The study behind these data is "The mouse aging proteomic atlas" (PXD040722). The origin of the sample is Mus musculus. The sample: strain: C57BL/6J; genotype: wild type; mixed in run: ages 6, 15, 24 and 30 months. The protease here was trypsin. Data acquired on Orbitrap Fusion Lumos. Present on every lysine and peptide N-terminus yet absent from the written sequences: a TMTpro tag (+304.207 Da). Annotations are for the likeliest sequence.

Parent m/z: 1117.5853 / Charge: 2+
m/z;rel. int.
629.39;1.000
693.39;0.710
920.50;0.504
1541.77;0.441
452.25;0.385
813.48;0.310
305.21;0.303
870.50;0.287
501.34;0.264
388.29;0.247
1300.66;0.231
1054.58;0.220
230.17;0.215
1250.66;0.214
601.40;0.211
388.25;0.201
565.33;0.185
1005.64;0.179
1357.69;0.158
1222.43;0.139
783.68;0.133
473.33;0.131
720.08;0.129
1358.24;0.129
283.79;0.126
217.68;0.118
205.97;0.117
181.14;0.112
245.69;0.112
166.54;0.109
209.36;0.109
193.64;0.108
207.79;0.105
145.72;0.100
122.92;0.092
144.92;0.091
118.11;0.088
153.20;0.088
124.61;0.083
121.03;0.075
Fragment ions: y5 = 920.50, y9 = 1300.66, y10 = 1357.69, y12 = 1541.77, b1 = 452.25, b2 = 565.33, b3 = 693.39, b2-64 = 501.34, b3-64 = 629.39, b5-64 = 813.48, b6-64 = 870.50, b10-64 = 1250.66, cleaved tag = 305.21
Call: M(+15.99)LQPSGPPADKPEEN, highly likely, 90%
Mods: oxidation on M1 | Calculated mass: 2233.1546 Da | Precursor error: +0.7 ppm | Explained intensity: 58% | Backbone bonds with an ion: 6 of 14 | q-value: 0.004 | Source protein: Splicing factor 3B subunit 5 (Sf3b5, Q923D4) | Location: 72-86 | Organism: Mus musculus | Measured neutral mass: 2233.156 Da